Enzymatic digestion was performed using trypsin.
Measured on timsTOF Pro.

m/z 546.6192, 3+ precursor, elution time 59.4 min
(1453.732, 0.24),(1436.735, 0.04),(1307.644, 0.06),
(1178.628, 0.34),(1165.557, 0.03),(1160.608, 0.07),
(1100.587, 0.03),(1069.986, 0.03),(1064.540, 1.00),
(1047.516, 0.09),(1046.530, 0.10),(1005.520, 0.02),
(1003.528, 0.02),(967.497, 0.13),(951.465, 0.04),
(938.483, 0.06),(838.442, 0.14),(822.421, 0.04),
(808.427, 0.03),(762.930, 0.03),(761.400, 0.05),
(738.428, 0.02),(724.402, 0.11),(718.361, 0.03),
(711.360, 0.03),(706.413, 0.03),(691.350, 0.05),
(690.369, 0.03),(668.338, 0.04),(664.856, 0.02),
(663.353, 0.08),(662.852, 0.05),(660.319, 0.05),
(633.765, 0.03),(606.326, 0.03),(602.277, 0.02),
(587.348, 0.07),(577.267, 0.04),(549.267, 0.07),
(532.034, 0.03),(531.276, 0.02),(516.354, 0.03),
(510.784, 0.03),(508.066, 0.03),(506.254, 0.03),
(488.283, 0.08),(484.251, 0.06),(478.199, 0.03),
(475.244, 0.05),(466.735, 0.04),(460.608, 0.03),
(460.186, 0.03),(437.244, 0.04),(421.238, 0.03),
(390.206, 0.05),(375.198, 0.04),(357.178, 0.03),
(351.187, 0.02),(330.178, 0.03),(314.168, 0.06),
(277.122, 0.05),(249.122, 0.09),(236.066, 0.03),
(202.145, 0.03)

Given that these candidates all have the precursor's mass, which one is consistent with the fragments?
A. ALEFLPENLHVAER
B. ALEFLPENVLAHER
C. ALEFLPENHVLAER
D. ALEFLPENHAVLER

C (ALEFLPENHVLAER). Ion matches (b and y): 9 for A, 8 for B, 11 for C and 9 for D.

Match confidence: confident, 99%
Peaks accounted for:
* 314.168 = b3
* 375.198 = y3
* 475.244 = y8-18(2+)
* 478.199 = int. PENH
* 484.251 = y8(2+)
* 488.283 = y4
* 577.267 = int. PENHV
* 587.348 = y5
* 662.852 = y11(2+)
* 706.413 = y6-18
* 718.361 = y12-18(2+)
* 724.402 = y6
* 838.442 = y7
* 967.497 = y8
* 1046.530 = y9-18
* 1047.516 = y9-17
* 1064.540 = y9
* 1160.608 = y10-17
* 1307.644 = y11-17
* 1436.735 = y12-17
* 1453.732 = y12